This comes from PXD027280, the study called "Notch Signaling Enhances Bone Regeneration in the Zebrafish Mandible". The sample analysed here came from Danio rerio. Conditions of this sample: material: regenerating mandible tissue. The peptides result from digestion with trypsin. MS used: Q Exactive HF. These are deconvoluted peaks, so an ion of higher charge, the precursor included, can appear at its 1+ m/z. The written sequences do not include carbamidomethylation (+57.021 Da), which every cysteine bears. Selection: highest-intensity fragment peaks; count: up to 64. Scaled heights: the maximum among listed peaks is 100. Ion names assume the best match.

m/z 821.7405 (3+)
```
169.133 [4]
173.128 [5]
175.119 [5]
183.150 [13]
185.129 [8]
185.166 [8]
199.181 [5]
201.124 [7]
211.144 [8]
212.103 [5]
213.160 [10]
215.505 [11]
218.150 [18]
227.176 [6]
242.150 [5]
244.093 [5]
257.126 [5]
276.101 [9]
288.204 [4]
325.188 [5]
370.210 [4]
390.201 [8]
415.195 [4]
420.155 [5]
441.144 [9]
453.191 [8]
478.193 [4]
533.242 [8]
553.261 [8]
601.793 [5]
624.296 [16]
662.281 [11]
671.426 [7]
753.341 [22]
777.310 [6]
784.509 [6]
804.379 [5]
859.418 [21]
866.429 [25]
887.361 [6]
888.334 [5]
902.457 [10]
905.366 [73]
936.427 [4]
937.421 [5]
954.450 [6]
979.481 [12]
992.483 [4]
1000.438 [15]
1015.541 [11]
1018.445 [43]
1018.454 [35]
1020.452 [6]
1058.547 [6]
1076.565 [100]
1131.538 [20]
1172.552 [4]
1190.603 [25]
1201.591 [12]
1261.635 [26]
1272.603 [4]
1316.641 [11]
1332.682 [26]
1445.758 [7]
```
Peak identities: [(218.150, "y2"), (390.201, "y4"), (553.261, "y5"), (624.296, "y6"), (753.341, "y7"), (866.429, "y8"), (1076.565, "y10"), (1190.603, "y11"), (1261.635, "y12"), (1332.682, "y13"), (1445.758, "y14"), (276.101, "b2"), (420.155, "b4"), (533.242, "b5"), (662.281, "b6"), (777.310, "b7"), (905.366, "b8"), (1018.454, "b9"), (1131.538, "b10"), (201.124, "y2-NH3"), (1058.547, "y10-H2O"), (212.103, "b2-CH4SO"), (887.361, "b8-H2O"), (888.334, "b8-NH3"), (954.450, "b9-CH4SO"), (1000.438, "b9-H2O"), (183.150, "int. PL-CO"), (185.129, "int. IA"), (199.181, "int. II-CO"), (211.144, "int. PL"), (227.176, "int. II"), (242.150, "int. QI"), (244.093, "int. DQ"), (257.126, "int. AAN"), (325.188, "int. NPL"), (370.210, "int. IAAN")]
Likeliest peptide: M(ox)QGSLEDQIIAANPLLEAYGN(deam)AK - near certain
Mods: oxidation on M1 and deamidation on N21 | Calculated mass: 2462.1999 Da | Precursor mass error: -0.1 ppm | Matched intensity: 70% | Bonds covered: 17 of 22 | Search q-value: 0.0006 | Neutral mass: 2462.200 Da